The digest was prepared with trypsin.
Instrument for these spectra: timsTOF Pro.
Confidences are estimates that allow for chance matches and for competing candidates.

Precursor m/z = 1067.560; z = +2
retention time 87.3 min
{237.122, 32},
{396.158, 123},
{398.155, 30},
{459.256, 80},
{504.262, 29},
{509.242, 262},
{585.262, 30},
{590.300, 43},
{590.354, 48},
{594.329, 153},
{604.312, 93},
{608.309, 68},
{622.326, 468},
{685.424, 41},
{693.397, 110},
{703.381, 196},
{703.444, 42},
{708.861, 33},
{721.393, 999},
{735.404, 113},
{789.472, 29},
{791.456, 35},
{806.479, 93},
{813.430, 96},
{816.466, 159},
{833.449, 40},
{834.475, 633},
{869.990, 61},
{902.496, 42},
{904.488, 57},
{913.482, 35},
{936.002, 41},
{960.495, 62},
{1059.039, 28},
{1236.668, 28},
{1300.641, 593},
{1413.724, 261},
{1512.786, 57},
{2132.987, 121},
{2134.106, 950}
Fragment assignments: 504.262 = y4, 960.495 = y9, 1300.641 = y12 +PNE, 1413.724 = y13 +L, 1512.786 = y14 +V, 813.430 = y15(2+) +L, 869.990 = y16(2+) +L, 396.158 = b3 +TYM, 509.242 = b4 +L, 622.326 = b5 +L, 721.393 = b6 +V, 834.475 = b7 +L, 604.312 = b5-H2O, 703.381 = b6-H2O, 816.466 = b7-H2O, 237.122 = a2, 594.329 = a5, 693.397 = a6, 806.479 = a7, 1059.039 = prec-NH3(2+), 2134.106 = prec
Best match: TYMLLVLPNEGASLQDIEK 0.90
PTMs: none
Matched intensity: 85%
Backbone bonds with an ion: 7 of 18
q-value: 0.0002
Neutral mass: 2133.105 Da
Stretches of unproven order: T1-M3, P8-E10, G11-Q15, D16-K19